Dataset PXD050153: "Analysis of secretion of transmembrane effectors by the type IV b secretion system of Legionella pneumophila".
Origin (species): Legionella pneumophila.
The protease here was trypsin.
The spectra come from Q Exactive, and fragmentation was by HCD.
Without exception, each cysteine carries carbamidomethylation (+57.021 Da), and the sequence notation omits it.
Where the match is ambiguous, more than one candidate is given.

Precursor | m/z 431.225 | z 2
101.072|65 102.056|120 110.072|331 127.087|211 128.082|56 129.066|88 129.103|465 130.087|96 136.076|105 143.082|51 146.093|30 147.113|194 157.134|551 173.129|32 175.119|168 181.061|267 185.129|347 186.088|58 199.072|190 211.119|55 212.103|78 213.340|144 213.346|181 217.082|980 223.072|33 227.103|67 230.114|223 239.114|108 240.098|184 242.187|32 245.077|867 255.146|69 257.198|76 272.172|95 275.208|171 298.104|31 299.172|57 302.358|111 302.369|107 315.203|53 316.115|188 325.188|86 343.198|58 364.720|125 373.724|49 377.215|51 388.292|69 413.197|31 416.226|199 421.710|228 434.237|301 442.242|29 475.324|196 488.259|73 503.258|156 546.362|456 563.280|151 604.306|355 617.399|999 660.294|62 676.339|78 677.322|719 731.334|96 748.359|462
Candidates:
  LANEGTTR, 99%
Modified residues: none
Elemental formula: C34H60N12O14
Calculated mass: 860.4352 Da
Marked peaks: 677.32 [y6], 157.13 [a2], 748.36 [y7], 185.13 [b2], 434.24 [y4], 416.23 [y4-H2O], 175.12 [y1], 563.28 [y5], 102.06 [imm. E], 731.33 [y7-NH3], 660.29 [y6-NH3], 299.17 [b3], 377.22 [y3]